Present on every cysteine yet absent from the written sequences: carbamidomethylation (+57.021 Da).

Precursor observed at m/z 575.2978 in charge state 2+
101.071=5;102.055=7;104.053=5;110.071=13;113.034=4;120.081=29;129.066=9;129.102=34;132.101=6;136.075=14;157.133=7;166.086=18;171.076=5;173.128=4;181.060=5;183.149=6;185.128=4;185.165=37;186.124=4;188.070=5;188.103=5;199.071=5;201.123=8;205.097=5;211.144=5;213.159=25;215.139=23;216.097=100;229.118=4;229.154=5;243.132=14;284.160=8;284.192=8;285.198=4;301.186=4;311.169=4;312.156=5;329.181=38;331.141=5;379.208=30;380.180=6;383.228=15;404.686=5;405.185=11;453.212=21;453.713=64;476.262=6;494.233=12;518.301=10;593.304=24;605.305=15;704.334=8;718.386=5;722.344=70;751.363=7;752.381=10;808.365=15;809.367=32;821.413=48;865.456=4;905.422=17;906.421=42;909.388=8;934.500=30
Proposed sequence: TNLVEVDGRF
Estimated confidence: 99%
Modifications: none
Elemental formula: C50H80N14O17
Precursor mass error: -1.3 ppm
Share of listed intensity explained: 51%
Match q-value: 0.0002
Protein: sn-1-specific diacylglycerol lipase ABHD11 (ABHD11, Q8NFV4)
Protein positions: 212-221
Taxon: Homo sapiens
Observed mass: 1148.581 Da
Order not fixed by the main ion series: T1-N2, G8-R9
Labelled peaks: y1 (166.09); y3 (379.21); y4 (494.23); y5 (593.30); y6 (722.34); y7 (821.41); y8 (934.50); b2 (216.10); b3 (329.18); y6-H2O (704.33); b2-NH3 (199.07); b3-H2O (311.17); b3-NH3 (312.16); a2 (188.10); a3 (301.19); internal LV-CO (185.17); internal VE-CO (201.12); internal LV (213.16); internal VE (229.12); immonium E (102.06); immonium F (120.08)

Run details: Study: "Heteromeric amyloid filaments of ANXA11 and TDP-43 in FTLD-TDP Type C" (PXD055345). Sample origin: Homo sapiens. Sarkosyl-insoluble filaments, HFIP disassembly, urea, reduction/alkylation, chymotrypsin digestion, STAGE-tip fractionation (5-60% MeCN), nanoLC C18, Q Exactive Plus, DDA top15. Conditions of this sample: material: prefrontal cortex, sarkosyl-insoluble filament extract; clinical group: FTLD-TDP type C; extract: sarkosyl-insoluble, chymotrypsin digest; fraction: 2. Proteins were digested with chymotrypsin. Setup: Q Exactive Plus, HCD.